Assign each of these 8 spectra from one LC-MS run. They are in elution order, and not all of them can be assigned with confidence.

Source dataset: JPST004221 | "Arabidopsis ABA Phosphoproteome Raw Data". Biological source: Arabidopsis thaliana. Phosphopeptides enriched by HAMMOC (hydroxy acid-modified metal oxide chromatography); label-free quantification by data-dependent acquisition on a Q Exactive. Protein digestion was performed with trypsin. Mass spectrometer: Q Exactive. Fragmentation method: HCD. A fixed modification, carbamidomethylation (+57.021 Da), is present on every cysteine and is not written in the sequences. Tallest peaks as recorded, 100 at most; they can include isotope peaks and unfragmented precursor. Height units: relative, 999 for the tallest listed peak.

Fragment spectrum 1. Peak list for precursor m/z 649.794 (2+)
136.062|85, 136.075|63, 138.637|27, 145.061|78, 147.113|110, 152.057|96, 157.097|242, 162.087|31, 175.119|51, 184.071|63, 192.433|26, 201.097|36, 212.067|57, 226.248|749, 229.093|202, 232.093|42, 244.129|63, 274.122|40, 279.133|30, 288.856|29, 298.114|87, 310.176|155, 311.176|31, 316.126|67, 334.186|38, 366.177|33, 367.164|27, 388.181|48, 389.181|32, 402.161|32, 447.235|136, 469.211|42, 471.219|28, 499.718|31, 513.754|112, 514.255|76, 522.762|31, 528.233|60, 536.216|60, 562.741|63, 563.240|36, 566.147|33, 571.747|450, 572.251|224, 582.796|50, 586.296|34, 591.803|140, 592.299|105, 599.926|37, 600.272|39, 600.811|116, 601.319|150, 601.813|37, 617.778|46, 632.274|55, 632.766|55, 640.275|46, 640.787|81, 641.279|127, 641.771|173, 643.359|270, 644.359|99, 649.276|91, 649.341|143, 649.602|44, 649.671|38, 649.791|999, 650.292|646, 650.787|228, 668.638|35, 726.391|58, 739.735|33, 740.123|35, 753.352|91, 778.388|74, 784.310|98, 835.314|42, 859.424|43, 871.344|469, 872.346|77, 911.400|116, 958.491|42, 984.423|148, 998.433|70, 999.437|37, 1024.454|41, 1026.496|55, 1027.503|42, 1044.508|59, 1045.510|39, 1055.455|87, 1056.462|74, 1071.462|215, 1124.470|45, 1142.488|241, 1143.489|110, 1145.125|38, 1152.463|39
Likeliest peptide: GVSGSST[+79.9663]PVHYK 90%; or GVSGSS[+79.9663]TPVHYK 10%
These differ only in where the modification sits.
Mods: phosphorylation on T7
Formula: C53H84N15O21P
Theoretical neutral mass: 1297.5704 Da
Precursor neutral mass: 1297.573 Da
Fragment assignments for the leading candidate: y1 at 147.113, y2 at 310.176, y3 at 447.235, y5 at 643.359, y7 at 911.400, y8 at 998.433, y8^2 at 499.718, y9 at 1055.455, y9^2 at 528.233, y10 at 1142.488, y10^2 at 571.747, b2 at 157.097, b3 at 244.129, b5 at 388.181, b11 at 1152.463, y6-H3PO4 at 726.391, y10-H3PO4 at 1044.508, y10-H2O at 1124.470, y10-H3PO4^2 at 522.762, y10-H2O^2 at 562.741, p-H2O^2 at 640.787, p-NH3^2 at 641.279, p^2 at 649.791, internal SGS at 232.093, internal PVH at 334.186, imm. Y at 136.075, y2+i at 311.176, y10-H2O^2+i at 563.240, y10^2+i at 572.251, y5+i at 644.359, p^2+i at 650.292, y8+i at 999.437, y10-H3PO4+i at 1045.510, y9+i at 1056.462, y10+i at 1143.489

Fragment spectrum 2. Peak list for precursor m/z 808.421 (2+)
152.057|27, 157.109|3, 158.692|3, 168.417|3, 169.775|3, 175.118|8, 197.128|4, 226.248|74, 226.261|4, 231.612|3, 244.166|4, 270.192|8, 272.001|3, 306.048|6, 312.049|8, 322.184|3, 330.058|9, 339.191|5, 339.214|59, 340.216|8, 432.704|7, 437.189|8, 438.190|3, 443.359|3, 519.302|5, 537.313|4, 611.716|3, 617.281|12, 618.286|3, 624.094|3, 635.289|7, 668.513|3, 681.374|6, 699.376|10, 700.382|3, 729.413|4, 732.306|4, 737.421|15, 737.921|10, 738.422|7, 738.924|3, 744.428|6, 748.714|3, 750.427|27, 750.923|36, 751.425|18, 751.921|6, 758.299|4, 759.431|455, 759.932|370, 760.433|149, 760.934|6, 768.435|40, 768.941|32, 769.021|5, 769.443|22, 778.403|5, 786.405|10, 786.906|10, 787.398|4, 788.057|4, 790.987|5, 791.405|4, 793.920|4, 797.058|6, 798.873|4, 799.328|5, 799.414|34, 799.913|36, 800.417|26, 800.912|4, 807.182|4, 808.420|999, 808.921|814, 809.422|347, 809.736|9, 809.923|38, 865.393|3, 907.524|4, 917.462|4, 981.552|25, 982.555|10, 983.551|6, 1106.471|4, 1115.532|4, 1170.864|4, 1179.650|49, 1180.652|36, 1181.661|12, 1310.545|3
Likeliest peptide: RIS[+79.9663]PTPGKPSGPVSR 90%
Mods: phosphorylation on S3
Formula: C66H115N22O23P
Theoretical neutral mass: 1614.8243 Da
Precursor neutral mass: 1614.827 Da
Fragment assignments: y1 at 175.118, y7 at 699.376, y10 at 981.552, y12 at 1179.650, b2 at 270.192, b3 at 437.189, b5 at 635.289, b8 at 917.462, y1-H2O at 157.109, b3-H3PO4 at 339.214, b5-H3PO4 at 537.313, b5-H2O at 617.281, p-H3PO4^2 at 759.431, p-H2O^2 at 799.414, p^2 at 808.420, internal PV at 197.128, b3-H3PO4+i at 340.216, b3+i at 438.190, b5-H2O+i at 618.286, y7+i at 700.382, p-H3PO4^2+i at 759.932, p-H3PO4^2+2i at 760.433, p-H3PO4^2+3i at 760.934, p-H2O^2+i at 799.913, p-H2O^2+2i at 800.417, p-H2O^2+3i at 800.912, p^2+i at 808.921, p^2+2i at 809.422, p^2+3i at 809.923, y10+i at 982.555, y10+2i at 983.551, y12+i at 1180.652, y12+2i at 1181.661

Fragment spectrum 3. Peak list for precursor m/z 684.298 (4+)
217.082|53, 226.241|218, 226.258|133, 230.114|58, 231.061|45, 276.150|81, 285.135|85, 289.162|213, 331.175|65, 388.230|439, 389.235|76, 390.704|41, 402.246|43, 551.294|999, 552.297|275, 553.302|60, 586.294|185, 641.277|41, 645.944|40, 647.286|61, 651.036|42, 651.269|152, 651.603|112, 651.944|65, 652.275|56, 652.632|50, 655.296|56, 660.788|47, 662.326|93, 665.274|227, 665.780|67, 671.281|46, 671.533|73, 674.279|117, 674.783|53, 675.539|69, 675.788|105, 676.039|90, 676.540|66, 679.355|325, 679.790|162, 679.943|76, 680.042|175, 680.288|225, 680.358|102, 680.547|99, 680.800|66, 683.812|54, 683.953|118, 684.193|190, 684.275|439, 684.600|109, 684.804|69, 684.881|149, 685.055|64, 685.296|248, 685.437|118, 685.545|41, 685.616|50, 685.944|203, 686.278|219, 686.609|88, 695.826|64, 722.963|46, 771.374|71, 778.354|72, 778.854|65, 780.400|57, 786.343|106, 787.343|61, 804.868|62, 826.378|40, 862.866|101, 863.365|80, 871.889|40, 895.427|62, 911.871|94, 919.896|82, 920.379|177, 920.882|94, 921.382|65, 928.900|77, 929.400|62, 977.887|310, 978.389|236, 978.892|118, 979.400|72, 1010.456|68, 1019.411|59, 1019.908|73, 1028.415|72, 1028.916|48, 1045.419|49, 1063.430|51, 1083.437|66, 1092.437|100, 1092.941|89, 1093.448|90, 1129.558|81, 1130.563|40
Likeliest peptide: DKNNQGELNEKS[+79.9663]SEADDTQYVNR 55%; or DKNNQGELNEKSS[+79.9663]EADDTQYVNR 40%
These differ only in where the modification sits.
Precursor neutral mass: 2733.163 Da
Fragment assignments for the leading candidate: y2 at 289.162, y3 at 388.230, y4 at 551.294, y4^2 at 276.150, y5 at 679.355, y6 at 780.400, y6^2 at 390.704, y7 at 895.427, y8 at 1010.456, b7 at 786.343, b15^2 at 862.866, b16^2 at 920.379, b17^2 at 977.887, b18^2 at 1028.415, b18^3 at 685.944, b19^2 at 1092.437, y5-NH3 at 662.326, b14-H3PO4^2 at 778.354, b17-H3PO4^2 at 928.900, b18-H2O^2 at 1019.411, b19-H2O^2 at 1083.437, p-H2O^4 at 679.790, p-NH3^4 at 680.042, internal SE at 217.082, internal TQ at 230.114, internal DD at 231.061, y3+i at 389.235, y4+i at 552.297, y4+2i at 553.302, p-NH3^4+i at 680.288, b18^3+i at 686.278, b18^3+2i at 686.609, b14-H3PO4^2+i at 778.854, b7+i at 787.343, b15^2+i at 863.365, b16^2+i at 920.882, b16^2+2i at 921.382, b17-H3PO4^2+i at 929.400, b17^2+i at 978.389, b17^2+2i at 978.892, b17^2+3i at 979.400, b18-H2O^2+i at 1019.908, b18^2+i at 1028.916, b19^2+i at 1092.941, b19^2+2i at 1093.448

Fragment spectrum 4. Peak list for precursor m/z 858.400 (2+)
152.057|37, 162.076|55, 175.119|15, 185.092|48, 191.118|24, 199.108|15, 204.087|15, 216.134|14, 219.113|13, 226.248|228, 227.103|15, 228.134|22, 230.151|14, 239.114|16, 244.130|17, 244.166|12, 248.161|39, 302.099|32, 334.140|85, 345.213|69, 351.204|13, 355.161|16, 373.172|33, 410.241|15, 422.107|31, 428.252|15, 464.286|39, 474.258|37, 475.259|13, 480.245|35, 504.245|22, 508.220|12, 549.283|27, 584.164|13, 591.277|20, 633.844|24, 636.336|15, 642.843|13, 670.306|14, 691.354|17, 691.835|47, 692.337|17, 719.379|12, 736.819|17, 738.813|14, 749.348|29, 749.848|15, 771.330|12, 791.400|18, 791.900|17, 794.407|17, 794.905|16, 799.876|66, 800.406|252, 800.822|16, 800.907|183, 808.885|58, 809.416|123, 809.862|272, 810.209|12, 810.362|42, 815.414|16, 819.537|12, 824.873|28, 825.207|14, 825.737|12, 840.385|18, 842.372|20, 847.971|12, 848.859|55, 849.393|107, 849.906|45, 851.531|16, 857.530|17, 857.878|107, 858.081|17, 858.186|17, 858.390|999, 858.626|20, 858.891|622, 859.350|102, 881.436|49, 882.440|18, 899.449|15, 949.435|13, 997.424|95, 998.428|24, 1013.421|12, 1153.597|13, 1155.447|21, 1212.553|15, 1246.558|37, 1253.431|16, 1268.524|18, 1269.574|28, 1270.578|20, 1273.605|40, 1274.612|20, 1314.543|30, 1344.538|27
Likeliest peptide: AFDLGSKPEGTST[+79.9663]PTK 95%
Mods: phosphorylation on T13
Formula: C71H115N18O29P
Theoretical neutral mass: 1714.7815 Da
Precursor neutral mass: 1714.785 Da
Fragment assignments: y2 at 248.161, y3 at 345.213, y7 at 771.330, y9 at 997.424, y11 at 1212.553, y12 at 1269.574, y13^2 at 691.835, y14^2 at 749.348, b2 at 219.113, b3 at 334.140, b5 at 504.245, b6 at 591.277, b7 at 719.379, y2-H2O at 230.151, y4-H3PO4 at 428.252, y4-H2O at 508.220, y9-H3PO4 at 899.449, y13-H3PO4^2 at 642.843, b13-H3PO4 at 1273.605, a2 at 191.118, p-H3PO4^2 at 809.416, p-H2O^2 at 849.393, internal DLGS at 373.172, y13^2+i at 692.337, y14^2+i at 749.848, y9+i at 998.428, y12+i at 1270.578, b13-H3PO4+i at 1274.612

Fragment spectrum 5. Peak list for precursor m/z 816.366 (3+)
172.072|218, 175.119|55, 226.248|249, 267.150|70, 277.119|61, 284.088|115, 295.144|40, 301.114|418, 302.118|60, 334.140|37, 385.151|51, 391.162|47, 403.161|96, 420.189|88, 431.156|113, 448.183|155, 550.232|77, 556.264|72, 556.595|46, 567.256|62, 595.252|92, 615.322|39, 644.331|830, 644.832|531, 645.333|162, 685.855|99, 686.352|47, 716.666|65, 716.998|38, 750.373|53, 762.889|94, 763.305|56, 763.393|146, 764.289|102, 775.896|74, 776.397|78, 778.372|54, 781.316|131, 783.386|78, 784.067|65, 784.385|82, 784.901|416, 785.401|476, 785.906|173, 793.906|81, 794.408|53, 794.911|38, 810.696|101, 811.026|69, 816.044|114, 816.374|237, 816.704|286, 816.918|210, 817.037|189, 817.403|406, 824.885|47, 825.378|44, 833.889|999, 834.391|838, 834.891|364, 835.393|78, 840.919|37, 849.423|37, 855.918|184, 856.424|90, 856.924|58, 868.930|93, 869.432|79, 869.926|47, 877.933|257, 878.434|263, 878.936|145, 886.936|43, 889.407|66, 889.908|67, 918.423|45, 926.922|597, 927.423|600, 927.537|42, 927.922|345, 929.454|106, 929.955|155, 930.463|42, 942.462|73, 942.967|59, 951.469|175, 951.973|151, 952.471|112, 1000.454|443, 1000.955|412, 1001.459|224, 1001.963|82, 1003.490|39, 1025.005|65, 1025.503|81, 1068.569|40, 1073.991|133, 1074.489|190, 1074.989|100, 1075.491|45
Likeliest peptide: GNEFFGEPTT[+79.9663]PQYGARPTNQR 95%
Mods: phosphorylation on T10
Formula: C103H152N31O37P
Theoretical neutral mass: 2446.0703 Da
Precursor neutral mass: 2446.076 Da
Fragment assignments: y1 at 175.119, y5 at 615.322, y11^2 at 644.331, y14^2 at 833.889, y16^2 at 926.922, y17^2 at 1000.454, y18^2 at 1073.991, b2 at 172.072, b3 at 301.114, b4 at 448.183, b5 at 595.252, b7 at 781.316, y12-H3PO4^2 at 685.855, y14-H3PO4^2 at 784.901, y14-H2O^2 at 824.885, y15-H3PO4^2 at 849.423, y15-H2O^2 at 889.407, y16-H3PO4^2 at 877.933, y17-H3PO4^2 at 951.469, y18-H3PO4^2 at 1025.005, b3-NH3 at 284.088, b4-NH3 at 431.156, b7-H2O at 763.305, b7-NH3 at 764.289, a4 at 420.189, a5 at 567.256, p-NH3^3 at 810.696, internal FF-CO at 267.150, internal EF at 277.119, internal FF at 295.144, internal FGE at 334.140, internal NEF at 391.162, b3+i at 302.118, y11^2+i at 644.832, y11^2+2i at 645.333, y12-H3PO4^2+i at 686.352, y14-H3PO4^2+i at 785.401, y14-H3PO4^2+2i at 785.906, p-NH3^3+i at 811.026, y14^2+i at 834.391, y14^2+2i at 834.891, y14^2+3i at 835.393, y16-H3PO4^2+i at 878.434, y16-H3PO4^2+2i at 878.936, y15-H2O^2+i at 889.908, y16^2+i at 927.423, y16^2+2i at 927.922, y17-H3PO4^2+i at 951.973, y17-H3PO4^2+2i at 952.471, y17^2+i at 1000.955, y17^2+2i at 1001.459, y17^2+3i at 1001.963, y18-H3PO4^2+i at 1025.503, y18^2+i at 1074.489, y18^2+2i at 1074.989, y18^2+3i at 1075.491

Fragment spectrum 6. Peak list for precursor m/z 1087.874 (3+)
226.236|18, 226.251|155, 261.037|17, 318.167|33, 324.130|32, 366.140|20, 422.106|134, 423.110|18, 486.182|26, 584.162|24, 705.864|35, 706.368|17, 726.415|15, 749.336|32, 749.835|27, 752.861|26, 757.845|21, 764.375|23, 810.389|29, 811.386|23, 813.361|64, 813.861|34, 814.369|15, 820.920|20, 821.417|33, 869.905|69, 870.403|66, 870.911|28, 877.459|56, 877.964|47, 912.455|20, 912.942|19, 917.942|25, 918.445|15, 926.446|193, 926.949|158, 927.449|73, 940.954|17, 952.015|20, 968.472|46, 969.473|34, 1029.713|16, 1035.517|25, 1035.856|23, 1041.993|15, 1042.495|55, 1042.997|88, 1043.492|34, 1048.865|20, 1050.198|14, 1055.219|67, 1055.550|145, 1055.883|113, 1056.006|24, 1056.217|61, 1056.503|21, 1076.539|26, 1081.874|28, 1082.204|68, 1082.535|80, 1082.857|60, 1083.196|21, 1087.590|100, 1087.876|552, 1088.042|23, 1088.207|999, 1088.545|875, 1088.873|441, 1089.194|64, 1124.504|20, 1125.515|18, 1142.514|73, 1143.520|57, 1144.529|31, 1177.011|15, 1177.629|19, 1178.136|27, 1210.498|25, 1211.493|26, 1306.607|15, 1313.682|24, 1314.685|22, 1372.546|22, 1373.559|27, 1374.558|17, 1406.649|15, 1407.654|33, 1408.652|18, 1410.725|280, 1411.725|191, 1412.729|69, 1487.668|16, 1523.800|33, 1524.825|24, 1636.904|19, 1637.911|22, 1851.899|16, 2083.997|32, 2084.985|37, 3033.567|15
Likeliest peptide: AS[+79.9663]PSQNRSPQNLHQLLPPPRPLSSSSSPTT 55%; or ASPSQNRS[+79.9663]PQNLHQLLPPPRPLSSSSSPTT 25%; or ASPS[+79.9663]QNRSPQNLHQLLPPPRPLSSSSSPTT 10%
These differ only in where the modification sits.
Precursor neutral mass: 3260.600 Da
Fragment assignments for the leading candidate: y3 at 318.167, y13 at 1313.682, y14 at 1410.725, y14^2 at 705.864, y15 at 1523.800, y16 at 1636.904, y22^2 at 1177.629, b13^2 at 749.336, b14^2 at 813.361, b15^2 at 869.905, b16 at 1851.899, b16^2 at 926.446, b8-H3PO4 at 810.389, b14-H3PO4^2 at 764.375, b15-H3PO4^2 at 820.920, b16-H3PO4^2 at 877.459, b16-NH3^2 at 917.942, p-H3PO4^3 at 1055.219, p-H2O^3 at 1081.874, p-NH3^3 at 1082.204, p^3 at 1087.876, y14^2+i at 706.368, b13^2+i at 749.835, b8-H3PO4+i at 811.386, b14^2+i at 813.861, b14^2+2i at 814.369, b15-H3PO4^2+i at 821.417, b15^2+i at 870.403, b15^2+2i at 870.911, b16-H3PO4^2+i at 877.964, b16-NH3^2+i at 918.445, b16^2+i at 926.949, b16^2+2i at 927.449, p-H3PO4^3+i at 1055.550, p-H3PO4^3+2i at 1055.883, p-H3PO4^3+3i at 1056.217, p-NH3^3+i at 1082.535, p^3+i at 1088.207, p^3+2i at 1088.545, p^3+3i at 1088.873, y22^2+i at 1178.136, y13+i at 1314.685, y14+i at 1411.725, y14+2i at 1412.729, y16+i at 1637.911

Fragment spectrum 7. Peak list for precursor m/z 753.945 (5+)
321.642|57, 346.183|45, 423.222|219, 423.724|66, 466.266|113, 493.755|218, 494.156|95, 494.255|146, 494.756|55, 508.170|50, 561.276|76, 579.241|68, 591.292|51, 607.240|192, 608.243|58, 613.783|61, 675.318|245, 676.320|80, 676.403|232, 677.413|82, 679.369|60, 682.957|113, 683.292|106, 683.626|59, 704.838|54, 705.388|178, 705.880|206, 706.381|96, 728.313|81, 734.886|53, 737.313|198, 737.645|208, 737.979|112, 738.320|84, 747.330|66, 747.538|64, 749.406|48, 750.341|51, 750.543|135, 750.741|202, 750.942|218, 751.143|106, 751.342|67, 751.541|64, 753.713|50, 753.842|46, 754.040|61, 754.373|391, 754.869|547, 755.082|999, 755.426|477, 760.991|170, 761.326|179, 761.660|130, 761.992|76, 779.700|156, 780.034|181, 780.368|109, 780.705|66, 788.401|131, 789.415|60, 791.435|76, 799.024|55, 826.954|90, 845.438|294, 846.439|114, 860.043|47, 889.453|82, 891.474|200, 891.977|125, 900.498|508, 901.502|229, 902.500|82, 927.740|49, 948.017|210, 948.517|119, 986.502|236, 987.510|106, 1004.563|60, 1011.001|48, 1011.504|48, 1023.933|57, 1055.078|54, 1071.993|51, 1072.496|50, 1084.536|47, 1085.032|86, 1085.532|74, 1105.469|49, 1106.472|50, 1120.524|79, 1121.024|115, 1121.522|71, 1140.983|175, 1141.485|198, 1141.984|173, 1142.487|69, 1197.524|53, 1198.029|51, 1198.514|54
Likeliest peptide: HGYFHVVNNDYTHWEM[+15.9949]YAIGGSANPTINSQGNR 98%
Mods: oxidation on M16
Formula: C165H233N49O52S
Theoretical neutral mass: 3764.6815 Da
Precursor neutral mass: 3764.689 Da
Fragment assignments: y3 at 346.183, y5 at 561.276, y6 at 675.318, y7 at 788.401, y8 at 889.453, y9 at 986.502, y9^2 at 493.755, b5^2 at 321.642, b16^2 at 1023.933, b16^3 at 682.957, b17^2 at 1105.469, b17^3 at 737.313, b18^2 at 1140.983, b18^3 at 760.991, b19^2 at 1197.524, p-H2O^5 at 750.341, p-NH3^5 at 750.543, y9^2+i at 494.255, y9^2+2i at 494.756, y6+i at 676.320, b16^3+i at 683.292, b16^3+2i at 683.626, b17^3+i at 737.645, b17^3+2i at 737.979, p-NH3^5+i at 750.741, p-NH3^5+2i at 750.942, p-NH3^5+3i at 751.143, b18^3+i at 761.326, b18^3+2i at 761.660, b18^3+3i at 761.992, y9+i at 987.510, b18^2+i at 1141.485, b18^2+2i at 1141.984, b18^2+3i at 1142.487, b19^2+i at 1198.029

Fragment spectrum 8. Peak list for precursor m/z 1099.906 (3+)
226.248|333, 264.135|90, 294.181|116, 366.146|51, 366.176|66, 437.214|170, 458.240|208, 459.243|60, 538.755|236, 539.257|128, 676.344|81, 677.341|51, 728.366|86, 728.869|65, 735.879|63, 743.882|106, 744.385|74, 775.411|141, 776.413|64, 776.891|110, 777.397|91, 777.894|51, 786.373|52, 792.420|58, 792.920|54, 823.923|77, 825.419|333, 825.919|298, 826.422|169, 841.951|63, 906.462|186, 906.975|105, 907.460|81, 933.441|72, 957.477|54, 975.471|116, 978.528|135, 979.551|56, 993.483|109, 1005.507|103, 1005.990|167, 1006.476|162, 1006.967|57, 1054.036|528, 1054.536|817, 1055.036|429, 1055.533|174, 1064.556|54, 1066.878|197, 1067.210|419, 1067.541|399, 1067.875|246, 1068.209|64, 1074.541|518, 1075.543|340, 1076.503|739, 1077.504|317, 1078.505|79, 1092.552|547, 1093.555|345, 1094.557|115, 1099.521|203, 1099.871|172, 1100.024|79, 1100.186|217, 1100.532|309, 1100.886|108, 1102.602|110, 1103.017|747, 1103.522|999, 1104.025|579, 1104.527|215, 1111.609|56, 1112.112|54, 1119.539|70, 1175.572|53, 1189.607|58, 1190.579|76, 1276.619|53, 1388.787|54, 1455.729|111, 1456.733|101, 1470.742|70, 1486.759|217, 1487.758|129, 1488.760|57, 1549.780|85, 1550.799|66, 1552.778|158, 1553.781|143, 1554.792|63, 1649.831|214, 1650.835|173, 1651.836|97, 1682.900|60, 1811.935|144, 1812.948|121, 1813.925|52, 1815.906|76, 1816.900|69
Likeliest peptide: SKLPVEAGSSEANTVIVEPLTVPPS[+79.9663]PETAAVK 90%
Mods: phosphorylation on S25
Formula: C142H238N35O52P
Theoretical neutral mass: 3296.6793 Da
Precursor neutral mass: 3296.696 Da
Fragment assignments: y10 at 1076.503, y10^2 at 538.755, y11 at 1175.572, y12 at 1276.619, y14 at 1486.759, y14^2 at 743.882, b15 at 1470.742, b15^2 at 735.879, b16^2 at 792.420, b17 at 1682.900, b17^2 at 841.951, b18 at 1811.935, b18^2 at 906.462, b22^2 at 1111.609, b28^2 at 1455.729, y10-H3PO4 at 978.528, y14-H3PO4 at 1388.787, b22-H2O^2 at 1102.602, internal VPP at 294.181, y10^2+i at 539.257, y14^2+i at 744.385, b16^2+i at 792.920, y10+i at 1077.504, y10+2i at 1078.505, b22^2+i at 1112.112, y14+i at 1487.758, y14+2i at 1488.760, b18+i at 1812.948